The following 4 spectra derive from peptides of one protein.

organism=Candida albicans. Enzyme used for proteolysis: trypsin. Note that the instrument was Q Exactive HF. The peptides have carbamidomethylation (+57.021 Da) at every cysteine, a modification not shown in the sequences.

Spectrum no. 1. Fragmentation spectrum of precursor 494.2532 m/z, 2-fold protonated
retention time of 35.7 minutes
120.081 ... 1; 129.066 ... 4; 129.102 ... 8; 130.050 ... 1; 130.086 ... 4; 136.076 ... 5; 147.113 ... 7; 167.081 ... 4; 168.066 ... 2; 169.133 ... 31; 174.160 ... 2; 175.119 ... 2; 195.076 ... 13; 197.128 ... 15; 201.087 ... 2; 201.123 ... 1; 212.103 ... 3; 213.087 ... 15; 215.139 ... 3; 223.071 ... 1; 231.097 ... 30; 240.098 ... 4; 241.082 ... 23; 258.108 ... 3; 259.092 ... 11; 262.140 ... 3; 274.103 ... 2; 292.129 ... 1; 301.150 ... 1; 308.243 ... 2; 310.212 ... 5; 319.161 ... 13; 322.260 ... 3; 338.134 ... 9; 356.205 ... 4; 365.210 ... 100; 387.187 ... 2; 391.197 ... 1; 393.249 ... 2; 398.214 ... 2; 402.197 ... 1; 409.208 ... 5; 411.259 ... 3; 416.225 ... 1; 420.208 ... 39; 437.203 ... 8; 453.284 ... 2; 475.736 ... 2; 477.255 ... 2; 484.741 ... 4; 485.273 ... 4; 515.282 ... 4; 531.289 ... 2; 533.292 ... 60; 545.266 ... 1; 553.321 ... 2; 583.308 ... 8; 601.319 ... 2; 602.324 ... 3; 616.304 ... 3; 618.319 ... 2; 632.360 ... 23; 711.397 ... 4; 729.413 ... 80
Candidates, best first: {"EEPVLTGDK": "99%"}
Peak assignments:
m/z 147.113: y1 +K
m/z 262.140: y2 +D
m/z 319.161: y3 +G
m/z 420.208: y4 +T
m/z 533.292: y5 +L
m/z 632.360: y6 +V
m/z 729.413: y7 +P
m/z 365.210: y7²⁺
m/z 259.092: b2 +EE
m/z 129.102: y1-H2O
m/z 130.086: y1-NH3
m/z 301.150: y3-H2O
m/z 402.197: y4-H2O
m/z 515.282: y5-H2O
m/z 711.397: y7-H2O
m/z 356.205: y7-H2O²⁺
m/z 241.082: b2-H2O
m/z 338.134: b3-H2O
m/z 437.203: b4-H2O
m/z 231.097: a2
m/z 169.133: internal-PV-CO
m/z 197.128: internal-PV
m/z 215.139: internal-LT
m/z 274.103: internal-TGD
m/z 310.212: internal-PVL
m/z 387.187: internal-LTGD
m/z 411.259: internal-PVLT
m/z 583.308: internal-PVLTGD

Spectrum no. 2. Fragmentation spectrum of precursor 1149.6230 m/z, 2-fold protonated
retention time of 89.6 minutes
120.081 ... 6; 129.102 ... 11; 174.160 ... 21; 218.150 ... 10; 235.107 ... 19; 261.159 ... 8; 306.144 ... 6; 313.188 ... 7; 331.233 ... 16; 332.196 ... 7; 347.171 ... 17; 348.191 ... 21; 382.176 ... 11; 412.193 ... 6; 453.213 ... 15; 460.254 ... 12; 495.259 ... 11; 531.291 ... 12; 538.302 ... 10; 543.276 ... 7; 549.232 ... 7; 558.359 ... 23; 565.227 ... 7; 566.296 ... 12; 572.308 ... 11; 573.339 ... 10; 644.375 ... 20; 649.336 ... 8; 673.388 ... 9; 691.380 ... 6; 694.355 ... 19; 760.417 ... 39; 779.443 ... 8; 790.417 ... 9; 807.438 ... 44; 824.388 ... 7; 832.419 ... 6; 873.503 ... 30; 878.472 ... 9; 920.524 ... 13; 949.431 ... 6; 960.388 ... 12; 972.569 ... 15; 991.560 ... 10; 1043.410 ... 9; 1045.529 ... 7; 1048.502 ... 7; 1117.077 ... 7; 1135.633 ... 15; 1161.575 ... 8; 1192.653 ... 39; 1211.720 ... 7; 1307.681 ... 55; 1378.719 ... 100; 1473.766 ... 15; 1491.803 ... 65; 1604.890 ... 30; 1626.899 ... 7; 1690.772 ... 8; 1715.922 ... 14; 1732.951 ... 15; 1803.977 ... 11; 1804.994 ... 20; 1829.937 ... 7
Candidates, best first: {"YAIFAQLLADGYVISDQVIAK": "99%"}
Peak assignments:
m/z 218.150: y2 +AK
m/z 331.233: y3 +I
m/z 558.359: y5 +QV
m/z 673.388: y6 +D
m/z 760.417: y7 +S
m/z 873.503: y8 +I
m/z 972.569: y9 +V
m/z 1135.633: y10 +Y
m/z 1192.653: y11 +G
m/z 1307.681: y12 +D
m/z 1378.719: y13 +A
m/z 1491.803: y14 +L
m/z 1604.890: y15 +L
m/z 1732.951: y16 +Q
m/z 1803.977: y17 +A
m/z 235.107: b2 +YA
m/z 348.191: b3 +I
m/z 495.259: b4 +F
m/z 566.296: b5 +A
m/z 694.355: b6 +Q
m/z 807.438: b7 +L
m/z 920.524: b8 +L
m/z 991.560: b9 +A
m/z 129.102: y1-H2O
m/z 1715.922: y16-NH3
m/z 790.417: b7-NH3
m/z 538.302: a5
m/z 779.443: a7
m/z 261.159: internal-IF
m/z 313.188: internal-AQL
m/z 332.196: internal-AIF
m/z 347.171: internal-FAQ
m/z 460.254: internal-IFAQ
m/z 120.081: immonium F
m/z 1804.994: y17 isotope

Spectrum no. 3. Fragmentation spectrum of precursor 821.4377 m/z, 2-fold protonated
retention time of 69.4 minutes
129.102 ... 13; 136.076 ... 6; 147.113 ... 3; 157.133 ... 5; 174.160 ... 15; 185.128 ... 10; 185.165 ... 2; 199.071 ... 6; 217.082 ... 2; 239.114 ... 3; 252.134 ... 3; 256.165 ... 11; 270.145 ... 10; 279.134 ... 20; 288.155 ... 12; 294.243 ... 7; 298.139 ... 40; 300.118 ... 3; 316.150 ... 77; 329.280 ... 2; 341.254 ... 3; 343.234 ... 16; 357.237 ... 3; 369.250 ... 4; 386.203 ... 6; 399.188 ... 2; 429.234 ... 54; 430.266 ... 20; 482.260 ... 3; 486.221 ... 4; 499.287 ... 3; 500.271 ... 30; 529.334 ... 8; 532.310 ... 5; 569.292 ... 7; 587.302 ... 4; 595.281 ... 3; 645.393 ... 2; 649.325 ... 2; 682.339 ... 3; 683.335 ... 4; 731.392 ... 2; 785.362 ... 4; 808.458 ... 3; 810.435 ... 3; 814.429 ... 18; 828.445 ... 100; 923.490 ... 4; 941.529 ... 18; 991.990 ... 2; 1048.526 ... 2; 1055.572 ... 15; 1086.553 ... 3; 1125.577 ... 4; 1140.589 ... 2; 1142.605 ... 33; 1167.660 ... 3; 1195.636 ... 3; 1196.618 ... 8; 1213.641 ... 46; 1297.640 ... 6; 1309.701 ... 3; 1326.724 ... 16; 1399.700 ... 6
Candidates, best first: {"[Acetyl]-SSVIASNIPSDVSPVK": "99%"}
Peak assignments:
m/z 147.113: y1 +K
m/z 343.234: y3 +PV
m/z 430.266: y4 +S
m/z 529.334: y5 +V
m/z 731.392: y7 +SD
m/z 828.445: y8 +P
m/z 941.529: y9 +I
m/z 1055.572: y10 +N
m/z 1142.605: y11 +S
m/z 1213.641: y12 +A
m/z 1326.724: y13 +I
m/z 217.082: b2 +[Acetyl]-SS
m/z 316.150: b3 +V
m/z 429.234: b4 +I
m/z 500.271: b5 +A
m/z 587.302: b6 +S
m/z 814.429: b8 +NI
m/z 129.102: y1-H2O
m/z 810.435: y8-H2O
m/z 1125.577: y11-NH3
m/z 1195.636: y12-H2O
m/z 1196.618: y12-NH3
m/z 1309.701: y13-NH3
m/z 199.071: b2-H2O
m/z 298.139: b3-H2O
m/z 482.260: b5-H2O
m/z 569.292: b6-H2O
m/z 683.335: b7-H2O
m/z 288.155: a3
m/z 157.133: internal-IA-CO
m/z 185.128: internal-IA
m/z 300.118: internal-PSD
m/z 386.203: internal-IASN
m/z 399.188: internal-PSDV
m/z 486.221: internal-PSDVS

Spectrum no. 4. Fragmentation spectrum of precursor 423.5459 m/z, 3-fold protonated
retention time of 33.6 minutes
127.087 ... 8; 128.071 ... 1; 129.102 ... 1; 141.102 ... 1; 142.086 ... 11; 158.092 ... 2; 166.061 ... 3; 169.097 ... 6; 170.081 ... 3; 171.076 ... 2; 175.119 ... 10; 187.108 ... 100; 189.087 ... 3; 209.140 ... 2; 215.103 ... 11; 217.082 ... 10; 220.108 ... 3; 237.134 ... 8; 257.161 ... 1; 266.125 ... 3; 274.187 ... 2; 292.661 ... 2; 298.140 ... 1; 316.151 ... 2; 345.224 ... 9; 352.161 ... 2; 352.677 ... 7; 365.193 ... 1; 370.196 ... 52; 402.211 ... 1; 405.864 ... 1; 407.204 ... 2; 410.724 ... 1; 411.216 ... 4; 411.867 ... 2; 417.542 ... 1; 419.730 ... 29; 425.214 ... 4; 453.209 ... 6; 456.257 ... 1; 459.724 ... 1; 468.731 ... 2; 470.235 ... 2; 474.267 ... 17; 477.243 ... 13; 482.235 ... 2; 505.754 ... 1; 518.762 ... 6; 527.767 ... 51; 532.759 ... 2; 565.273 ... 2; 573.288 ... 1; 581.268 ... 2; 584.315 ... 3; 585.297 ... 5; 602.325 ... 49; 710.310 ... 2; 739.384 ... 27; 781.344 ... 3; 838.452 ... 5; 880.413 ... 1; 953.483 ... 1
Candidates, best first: {"DVTDVHQEAVR": "99%"}
Peak assignments:
m/z 175.119: y1 +R
m/z 274.187: y2 +V
m/z 345.224: y3 +A
m/z 474.267: y4 +E
m/z 602.325: y5 +Q
m/z 739.384: y6 +H
m/z 370.196: y6²⁺
m/z 838.452: y7 +V
m/z 419.730: y7²⁺
m/z 953.483: y8 +D
m/z 477.243: y8²⁺
m/z 527.767: y9²⁺ +T
m/z 215.103: b2 +DV
m/z 316.151: b3 +T
m/z 158.092: y1-NH3
m/z 257.161: y2-NH3
m/z 456.257: y4-H2O
m/z 584.315: y5-H2O
m/z 585.297: y5-NH3
m/z 292.661: y5-H2O²⁺
m/z 410.724: y7-H2O²⁺
m/z 411.216: y7-NH3²⁺
m/z 468.731: y8-NH3²⁺
m/z 518.762: y9-H2O²⁺
m/z 298.140: b3-H2O
m/z 187.108: a2
m/z 417.542: precursor-H2O³⁺
m/z 189.087: internal-TD-CO
m/z 209.140: internal-VH-CO
m/z 217.082: internal-TD
m/z 237.134: internal-VH
m/z 266.125: internal-HQ
m/z 352.161: internal-DVH
m/z 365.193: internal-VHQ
m/z 453.209: internal-TDVH

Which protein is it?
RRM domain-containing protein (CAALFM_C504470CA, Q5AK88).

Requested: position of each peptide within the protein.
SSVIASNIPSDVSPVK (2-17), EEPVLTGDK (110-118), YAIFAQLLADGYVISDQVIAK (131-151), DVTDVHQEAVR (232-242).

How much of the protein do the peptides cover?
57 of 275 residues, which is 21%.